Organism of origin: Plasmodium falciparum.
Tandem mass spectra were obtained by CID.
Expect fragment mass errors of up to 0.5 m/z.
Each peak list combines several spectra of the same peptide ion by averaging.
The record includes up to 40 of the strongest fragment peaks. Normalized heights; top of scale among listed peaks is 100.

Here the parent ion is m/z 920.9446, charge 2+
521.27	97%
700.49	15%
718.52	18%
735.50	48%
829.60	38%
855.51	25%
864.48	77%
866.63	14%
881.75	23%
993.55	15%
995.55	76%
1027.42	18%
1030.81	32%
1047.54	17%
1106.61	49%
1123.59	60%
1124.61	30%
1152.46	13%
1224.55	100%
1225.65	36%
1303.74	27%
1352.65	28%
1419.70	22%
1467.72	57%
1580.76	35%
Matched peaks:
521.27 → y(4)
735.50 → y(6) +TI
864.48 → y(7) +E
995.55 → y(8) +M
1123.59 → y(9) +Q
1224.55 → y(10) +T
1352.65 → y(11) +Q
1467.72 → y(12) +D
1580.76 → y(13) +L
718.52 → b(6)
1106.61 → b(9) +QME
1419.70 → b(12) +TIV
700.49 → b(6)-H2O
1303.74 → b(11)-NH3
1124.61 → y(9) iso1
1225.65 → y(10) iso1
Best match: FILDQTQMETIVC(+57.02)DK
Match probability: 99%
Competing matches: none in contention
Mods: carbamidomethylation on C13 | Theoretical neutral mass: 1839.8747 Da | Explained intensity: 80% | Cleavages seen: 10 of 14 | Order not fixed by the main ion series: F1-I2, T10-I11, C13-K15